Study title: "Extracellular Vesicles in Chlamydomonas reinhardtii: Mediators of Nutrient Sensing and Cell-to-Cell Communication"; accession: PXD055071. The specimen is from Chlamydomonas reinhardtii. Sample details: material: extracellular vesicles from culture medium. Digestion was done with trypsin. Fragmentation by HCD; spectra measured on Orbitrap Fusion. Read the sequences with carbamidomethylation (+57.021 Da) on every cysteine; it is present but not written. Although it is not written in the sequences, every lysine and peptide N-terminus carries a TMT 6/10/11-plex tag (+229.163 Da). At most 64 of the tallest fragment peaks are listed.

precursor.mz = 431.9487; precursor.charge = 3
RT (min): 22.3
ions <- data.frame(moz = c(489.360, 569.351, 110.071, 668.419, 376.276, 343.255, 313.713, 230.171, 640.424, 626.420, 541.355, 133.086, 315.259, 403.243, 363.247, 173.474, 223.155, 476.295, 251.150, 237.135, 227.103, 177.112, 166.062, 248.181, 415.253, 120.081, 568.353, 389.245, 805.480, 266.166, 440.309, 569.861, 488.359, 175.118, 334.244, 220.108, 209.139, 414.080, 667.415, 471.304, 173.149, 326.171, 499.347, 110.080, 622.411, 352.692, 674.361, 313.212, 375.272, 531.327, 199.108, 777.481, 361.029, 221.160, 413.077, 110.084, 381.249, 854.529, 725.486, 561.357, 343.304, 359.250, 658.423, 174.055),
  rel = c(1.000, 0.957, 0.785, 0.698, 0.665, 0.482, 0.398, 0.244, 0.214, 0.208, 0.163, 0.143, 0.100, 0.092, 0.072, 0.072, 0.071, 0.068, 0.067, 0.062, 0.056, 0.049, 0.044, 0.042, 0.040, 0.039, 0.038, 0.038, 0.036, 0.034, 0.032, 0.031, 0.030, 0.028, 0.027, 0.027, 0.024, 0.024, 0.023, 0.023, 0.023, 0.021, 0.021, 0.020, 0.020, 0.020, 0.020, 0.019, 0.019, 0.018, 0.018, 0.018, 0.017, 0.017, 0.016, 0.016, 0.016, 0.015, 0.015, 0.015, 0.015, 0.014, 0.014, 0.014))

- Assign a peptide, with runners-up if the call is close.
  LPEVHLK (0.99)

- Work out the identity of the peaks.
  110.07 is H immonium; 199.11 is int PE-CO; 209.14 is int VH-CO; 223.16 is int HL-CO; 227.10 is int PE; 230.17 is intact tag; 237.14 is int VH; 251.15 is int HL; 313.71 is y3^2+; 315.26 is a1; 326.17 is int PEV; 343.26 is b1; 359.25 is y1-NH3; 363.25 is y4^2+; 376.28 is y1; 403.24 is b5^2+; 440.31 is b2; 476.30 is y6^2+; 489.36 is y2; 541.36 is a3; 569.35 is b3; 626.42 is y3; 640.42 is a4; 668.42 is b4; 725.49 is y4; 777.48 is a5; 805.48 is b5; 854.53 is y5

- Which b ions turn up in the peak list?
  b1, b2, b3, b4 and b5.